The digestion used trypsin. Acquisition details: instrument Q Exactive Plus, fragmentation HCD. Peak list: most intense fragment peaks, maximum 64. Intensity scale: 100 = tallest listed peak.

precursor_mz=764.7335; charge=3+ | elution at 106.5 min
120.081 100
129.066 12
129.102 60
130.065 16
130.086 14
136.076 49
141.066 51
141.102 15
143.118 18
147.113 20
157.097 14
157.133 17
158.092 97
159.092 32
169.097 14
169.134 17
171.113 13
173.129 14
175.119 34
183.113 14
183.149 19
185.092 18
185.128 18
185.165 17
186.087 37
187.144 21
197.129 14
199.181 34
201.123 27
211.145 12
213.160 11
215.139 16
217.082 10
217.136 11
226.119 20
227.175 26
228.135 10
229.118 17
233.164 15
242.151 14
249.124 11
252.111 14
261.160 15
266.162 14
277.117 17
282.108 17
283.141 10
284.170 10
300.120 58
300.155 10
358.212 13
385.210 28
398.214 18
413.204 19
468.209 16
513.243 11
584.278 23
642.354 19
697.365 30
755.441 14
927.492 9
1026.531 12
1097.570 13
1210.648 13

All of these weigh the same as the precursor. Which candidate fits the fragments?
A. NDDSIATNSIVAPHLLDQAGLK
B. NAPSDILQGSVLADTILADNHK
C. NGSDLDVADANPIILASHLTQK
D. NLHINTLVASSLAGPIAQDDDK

NAPSDILQGSVLADTILADNHK, option B. Ion types: b and y; matched: 1 for A, 11 for B, 1 for C and 2 for D.

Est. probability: 0.99
Assigned peaks:
147.113	y1
284.170	y2
398.214	y3
513.243	y4
584.278	y5
697.365	y6
1026.531	y9
1097.570	y10
1210.648	y11
186.087	b2
283.141	b3
129.102	y1-H2O
130.086	y1-NH3
266.162	y2-H2O
158.092	a2
282.108	int PSD-H2O
300.120	int PSD
300.155	int LAD
413.204	int PSDI